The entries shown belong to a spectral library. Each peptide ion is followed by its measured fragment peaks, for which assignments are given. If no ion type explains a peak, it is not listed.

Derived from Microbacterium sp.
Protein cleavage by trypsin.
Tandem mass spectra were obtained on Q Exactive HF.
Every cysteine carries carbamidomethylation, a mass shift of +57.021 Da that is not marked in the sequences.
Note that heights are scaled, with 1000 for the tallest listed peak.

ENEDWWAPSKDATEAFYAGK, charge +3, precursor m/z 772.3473
* 159.092:1000 imm W
* 186.124:105 y2-H2O
* 204.134:425 y2
* 216.135:128 int(SK)
* 226.082:457 b2-H2O
* 227.064:106 b2-NH3
* 244.093:227 b2
* 275.171:386 y3
* 313.187:269 int(PSK)
* 355.124:176 b3-H2O
* 428.215:128 int(PSKD)
* 438.235:304 y4
* 470.152:304 b4-H2O
* 499.251:189 int(PSKDA)
* 585.303:167 y5
* 656.231:267 b5-H2O
* 656.343:246 y6
* 692.843:150 y13++
* 693.344:164 y13++ M+1
* 785.389:193 y7
* 886.430:207 y8
* 957.465:140 y9
* 1072.493:305 y10
* 1384.673:247 y13
* 1385.673:269 y13 M+1
Certainty: confident, 99%

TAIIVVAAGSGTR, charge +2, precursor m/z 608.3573
* 86.097:1000 imm L/I
* 145.097:256 a2
* 173.092:602 b2
* 175.118:92 y1
* 199.180:123 int(II-CO)
* 227.175:72 int(II)
* 286.176:800 b3
* 399.258:130 b4
* 477.242:401 y5
* 548.281:232 y6
* 619.312:568 y7
* 718.388:784 y8
* 817.453:964 y9
* 930.540:608 y10
* 1043.630:91 y11
Certainty: confident, 99%

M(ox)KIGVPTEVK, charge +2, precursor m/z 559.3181
* 84.082:257 imm K-NH3
* 86.097:164 imm L/I
* 129.103:1000 y1-H2O
* 130.087:160 y1-NH3
* 147.113:585 y1
* 212.140:674 b2-CH4SO
* 246.182:182 y2
* 276.138:603 b2
* 389.218:198 b3
* 573.325:773 y5
* 729.412:583 y7
* 842.497:457 y8
Certainty: confident, 99%